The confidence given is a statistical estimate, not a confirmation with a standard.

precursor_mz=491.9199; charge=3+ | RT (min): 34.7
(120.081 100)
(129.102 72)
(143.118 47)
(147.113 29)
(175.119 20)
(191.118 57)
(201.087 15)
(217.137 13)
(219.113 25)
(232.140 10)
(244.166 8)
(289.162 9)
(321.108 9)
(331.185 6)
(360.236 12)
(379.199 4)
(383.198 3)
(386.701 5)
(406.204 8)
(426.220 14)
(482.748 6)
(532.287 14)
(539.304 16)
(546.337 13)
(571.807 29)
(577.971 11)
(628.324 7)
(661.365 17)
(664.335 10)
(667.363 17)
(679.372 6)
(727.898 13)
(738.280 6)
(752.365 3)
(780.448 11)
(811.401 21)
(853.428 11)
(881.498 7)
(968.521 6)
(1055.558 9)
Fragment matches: 175.119 (y1 +R); 289.162 (y2 +N); 426.220 (y3 +H); 539.304 (y4 +I); 667.363 (y5 +Q); 780.448 (y6 +L); 881.498 (y7 +T); 968.521 (y8 +S); 1055.558 (y9 +S); 628.324 (y11++ +AE); 219.113 (b2 +AF); 191.118 (a2); 201.087 (internal-AE); 120.081 (immonium F)
Top candidate: AFAESSTLQIHNR
Est. probability: 0.99
Mods: none | Calculated mass: 1472.7372 Da | Measured neutral mass: 1472.738 Da

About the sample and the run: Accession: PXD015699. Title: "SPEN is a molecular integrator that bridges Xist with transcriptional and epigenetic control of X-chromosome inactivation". This sample is of Mus musculus origin. The protease used was trypsin. Acquisition details: instrument Q Exactive HF-X, fragmentation HCD.